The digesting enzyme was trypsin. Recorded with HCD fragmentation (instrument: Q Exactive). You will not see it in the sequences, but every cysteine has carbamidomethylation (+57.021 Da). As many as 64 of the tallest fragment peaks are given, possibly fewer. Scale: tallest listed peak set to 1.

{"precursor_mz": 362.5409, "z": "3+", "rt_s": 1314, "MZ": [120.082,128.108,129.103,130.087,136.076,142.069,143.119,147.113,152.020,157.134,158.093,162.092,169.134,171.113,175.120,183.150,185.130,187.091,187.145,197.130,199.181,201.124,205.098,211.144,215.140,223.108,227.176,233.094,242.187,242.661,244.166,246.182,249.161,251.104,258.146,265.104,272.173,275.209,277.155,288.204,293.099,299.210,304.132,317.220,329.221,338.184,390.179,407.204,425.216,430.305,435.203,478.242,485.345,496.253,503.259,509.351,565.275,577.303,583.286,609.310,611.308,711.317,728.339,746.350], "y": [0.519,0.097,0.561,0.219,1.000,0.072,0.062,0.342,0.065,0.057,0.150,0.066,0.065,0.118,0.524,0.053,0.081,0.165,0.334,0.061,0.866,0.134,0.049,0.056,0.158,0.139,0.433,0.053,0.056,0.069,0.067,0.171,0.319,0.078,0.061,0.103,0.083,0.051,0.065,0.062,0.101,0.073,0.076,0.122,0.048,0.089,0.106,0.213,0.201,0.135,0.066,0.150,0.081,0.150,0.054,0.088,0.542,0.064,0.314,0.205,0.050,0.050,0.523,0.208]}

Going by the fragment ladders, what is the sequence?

Precursor m/z 362.5409 at 3+ works out to 1084.601 Da neutral mass.

y ladder, starting at 19.018 for water plus a proton, read from the C-terminus:
y1 175.120: +156.102 = R
y2 338.184: +163.064 = Y
y3 425.216: +87.032 = S
y4 496.253: +71.037 = A
y5 583.286: +87.033 = S
y6 746.350: +163.064 = Y
Last y ion to MH+: 339.26 = a gap (residues unknown)

Reading, N- to C-terminus: <339.26>YSASYR (unresolved stretches are given as masses).

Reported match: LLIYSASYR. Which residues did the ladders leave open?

The gap of 339.26 is LLI, calculated 339.252.
The peptide's calculated mass is 1084.592 Da.

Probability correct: 99%
Assignments: immonium Y = 136.076, y1-NH3+ = 158.093, y1+ = 175.120, a2+ = 199.181, int. YS-CO = 223.108, b2+ = 227.176, int. YS-H2O = 233.094, int. IY-CO = 249.161, int. YS = 251.104, int. IY = 277.155, y2+ = 338.184, y3-H2O+ = 407.204, y3+ = 425.216, y4-H2O+ = 478.242, y4+ = 496.253, y5-H2O+ = 565.275, y5+ = 583.286, y6-H2O+ = 728.339, y6+ = 746.350